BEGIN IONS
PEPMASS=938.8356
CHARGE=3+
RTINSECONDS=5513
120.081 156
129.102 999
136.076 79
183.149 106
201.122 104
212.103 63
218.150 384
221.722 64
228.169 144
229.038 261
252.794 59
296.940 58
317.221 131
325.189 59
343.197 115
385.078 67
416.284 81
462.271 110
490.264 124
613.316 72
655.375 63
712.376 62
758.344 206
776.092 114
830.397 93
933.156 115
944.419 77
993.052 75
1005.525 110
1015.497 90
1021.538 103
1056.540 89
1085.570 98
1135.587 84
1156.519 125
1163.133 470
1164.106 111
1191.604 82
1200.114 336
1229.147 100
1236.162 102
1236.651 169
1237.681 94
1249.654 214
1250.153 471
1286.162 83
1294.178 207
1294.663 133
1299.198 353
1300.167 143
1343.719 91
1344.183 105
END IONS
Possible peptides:
1) KVDFPQDQLTALTGRIQEAGTEVVKA (confidence 90%)
Precursor error: -2.6 ppm; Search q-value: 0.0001; From protein: Malate dehydrogenase, mitochondrial (MDH2, P40926); Position in protein: 215-240; Order not shown by the fragments: P5-D7, Q8-A19, G20-T21, K25-A26
Ions assigned:
218.150,y2
317.221,y3
416.284,y4
993.052,y19^2
1163.133,y22^2
1236.651,y23^2
1294.178,y24^2
1343.719,y25^2
228.169,b2
343.197,b3
490.264,b4
830.397,b7
1056.540,b19^2
1135.587,b21^2
1200.114,b22^2
1249.654,b23^2
1299.198,b24^2
201.122,y2-NH3
325.189,b3-H2O
613.316,b11-H2O^2
1191.604,b22-NH3^2
462.271,a4
933.156,precursor-NH3^3
120.081,immonium F
1250.153,b23^2+i

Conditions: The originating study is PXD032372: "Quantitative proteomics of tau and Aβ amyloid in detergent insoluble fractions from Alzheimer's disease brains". Organism of origin: Homo sapiens. Sample details: material: frontal cortex; clinical group: Alzheimer's disease. The protein sample was treated with Lys-N for digestion. Recorded with HCD fragmentation (instrument: Orbitrap Eclipse).